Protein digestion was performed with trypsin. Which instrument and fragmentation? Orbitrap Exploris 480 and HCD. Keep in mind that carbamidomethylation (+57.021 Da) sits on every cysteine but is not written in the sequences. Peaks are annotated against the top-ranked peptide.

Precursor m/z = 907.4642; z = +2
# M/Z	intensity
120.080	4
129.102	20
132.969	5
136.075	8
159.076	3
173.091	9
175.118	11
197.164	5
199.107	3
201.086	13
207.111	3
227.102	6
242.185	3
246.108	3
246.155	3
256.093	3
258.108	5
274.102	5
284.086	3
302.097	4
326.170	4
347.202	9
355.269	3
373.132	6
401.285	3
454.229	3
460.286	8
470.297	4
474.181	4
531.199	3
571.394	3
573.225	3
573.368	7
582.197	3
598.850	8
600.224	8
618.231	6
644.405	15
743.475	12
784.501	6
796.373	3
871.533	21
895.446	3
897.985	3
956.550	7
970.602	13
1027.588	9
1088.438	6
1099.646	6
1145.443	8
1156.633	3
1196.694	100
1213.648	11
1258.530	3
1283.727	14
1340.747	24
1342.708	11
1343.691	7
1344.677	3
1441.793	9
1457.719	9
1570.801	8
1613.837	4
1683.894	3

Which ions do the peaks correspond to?
175.118 = y(1) | 246.155 = y(2) | 347.202 = y(3) | 460.286 = y(4) | 573.368 = y(5) | 644.405 = y(6) | 743.475 = y(7) | 871.533 = y(8) | 970.602 = y(9) | 1099.646 = y(10) | 1196.694 = y(11) | 598.850 = y(11)^2 | 1283.727 = y(12) | 1340.747 = y(13) | 1441.793 = y(14) | 1613.837 = y(16) | 201.086 = b(2) | 258.108 = b(3) | 373.132 = b(4) | 474.181 = b(5) | 531.199 = b(6) | 618.231 = b(7) | 600.224 = b(7)-18 | 173.091 = a(2) | 159.076 = internal TG | 199.107 = internal PE-28 | 227.102 = internal PE | 246.108 = internal TGS | 256.093 = internal GDT-18 | 274.102 = internal GDT | 284.086 = internal EGD-18 | 302.097 = internal EGD | 326.170 = internal PEV | 454.229 = internal PEVQ

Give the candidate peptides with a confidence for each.
AEGDTGSPEVQVALLTAR (99%)
Likely also present: KLLDQGEAGDNVGLLLR (2+), giving 242.185 = b(2) | 355.269 = b(3) | 401.285 = y(3) | 470.297 = b(4) | 571.394 = y(5) | 784.501 = y(7) | 956.550 = y(9) | 1027.588 = y(10) | 1156.633 = y(11) | 1213.648 = y(12)